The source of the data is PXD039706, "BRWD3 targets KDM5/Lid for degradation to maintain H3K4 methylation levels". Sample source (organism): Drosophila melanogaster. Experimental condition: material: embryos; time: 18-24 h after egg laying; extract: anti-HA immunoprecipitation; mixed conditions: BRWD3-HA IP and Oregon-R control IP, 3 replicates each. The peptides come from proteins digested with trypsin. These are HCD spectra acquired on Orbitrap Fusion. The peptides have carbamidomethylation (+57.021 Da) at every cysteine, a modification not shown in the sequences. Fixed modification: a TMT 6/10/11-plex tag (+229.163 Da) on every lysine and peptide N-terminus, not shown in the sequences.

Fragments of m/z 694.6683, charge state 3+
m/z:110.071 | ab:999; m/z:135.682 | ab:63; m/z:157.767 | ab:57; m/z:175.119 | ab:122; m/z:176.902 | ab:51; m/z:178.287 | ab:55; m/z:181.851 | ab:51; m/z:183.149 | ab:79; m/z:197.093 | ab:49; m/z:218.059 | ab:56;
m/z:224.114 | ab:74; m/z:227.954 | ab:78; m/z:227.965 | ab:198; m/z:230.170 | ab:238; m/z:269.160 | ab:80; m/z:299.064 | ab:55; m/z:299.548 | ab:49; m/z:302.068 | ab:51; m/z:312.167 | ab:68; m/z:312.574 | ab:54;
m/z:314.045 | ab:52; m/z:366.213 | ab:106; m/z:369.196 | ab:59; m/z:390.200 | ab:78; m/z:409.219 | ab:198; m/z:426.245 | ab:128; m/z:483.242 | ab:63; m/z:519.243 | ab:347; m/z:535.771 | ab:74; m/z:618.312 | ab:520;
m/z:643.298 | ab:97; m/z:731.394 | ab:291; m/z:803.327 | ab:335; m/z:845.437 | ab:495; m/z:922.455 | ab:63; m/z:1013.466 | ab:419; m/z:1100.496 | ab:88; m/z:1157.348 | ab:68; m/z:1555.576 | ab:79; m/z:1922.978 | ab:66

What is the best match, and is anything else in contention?
CEVINHSPICGCPPGR (0.99)

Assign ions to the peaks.
mz,ion
110.071,immonium H
175.119,y1
218.059,internal CG
230.170,cleaved tag
312.167,y3-NH3
390.200,b1
409.219,y4-NH3
426.245,y4
483.242,b6-NH3++
519.243,b2
618.312,b3
643.298,y6
731.394,b4
803.327,y7
845.437,b5
1013.466,y9
1100.496,y10

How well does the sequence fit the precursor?
The theoretical m/z is 694.6675, which gives an error of +1.1 ppm.